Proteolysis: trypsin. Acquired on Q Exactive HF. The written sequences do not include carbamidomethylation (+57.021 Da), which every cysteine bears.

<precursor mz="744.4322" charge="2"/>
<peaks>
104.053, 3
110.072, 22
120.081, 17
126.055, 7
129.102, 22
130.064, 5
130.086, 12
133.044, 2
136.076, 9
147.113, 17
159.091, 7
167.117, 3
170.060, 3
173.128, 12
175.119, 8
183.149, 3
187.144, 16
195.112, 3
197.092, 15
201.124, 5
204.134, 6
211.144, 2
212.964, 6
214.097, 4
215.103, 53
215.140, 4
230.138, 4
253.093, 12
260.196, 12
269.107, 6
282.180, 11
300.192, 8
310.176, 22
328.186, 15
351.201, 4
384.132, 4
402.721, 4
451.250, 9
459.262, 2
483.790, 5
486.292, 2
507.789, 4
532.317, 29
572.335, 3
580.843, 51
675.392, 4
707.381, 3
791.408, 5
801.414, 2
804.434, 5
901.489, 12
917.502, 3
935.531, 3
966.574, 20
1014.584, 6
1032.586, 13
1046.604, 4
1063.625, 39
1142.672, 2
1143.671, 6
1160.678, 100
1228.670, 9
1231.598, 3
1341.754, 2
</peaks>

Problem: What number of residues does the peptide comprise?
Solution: 13 residues in total.

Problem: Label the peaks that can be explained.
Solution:
- 147.113: y1
- 260.196: y2
- 486.292: y4
- 966.574: y8
- 483.790: y8(2+)
- 1063.625: y9
- 532.317: y9(2+)
- 1160.678: y10
- 580.843: y10(2+)
- 215.103: b2
- 328.186: b3
- 1228.670: b11
- 1341.754: b12
- 129.102: y1-H2O
- 130.086: y1-NH3
- 1046.604: y9-NH3
- 1142.672: y10-H2O
- 572.335: y10-NH3(2+)
- 197.092: b2-H2O
- 310.176: b3-H2O
- 300.192: a3
- 167.117: int. PP-CO
- 183.149: int. LP-CO
- 187.144: int. TL-CO
- 195.112: int. PP
- 211.144: int. LP
- 215.140: int. TL
- 675.392: int. PPPIRN
- 707.381: int. PIRNPE

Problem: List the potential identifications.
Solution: [Acetyl]-ATLPPPIRNPEIK (prob. 99%)

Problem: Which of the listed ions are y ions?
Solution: y1, y2, y4, y8, y9 and y10.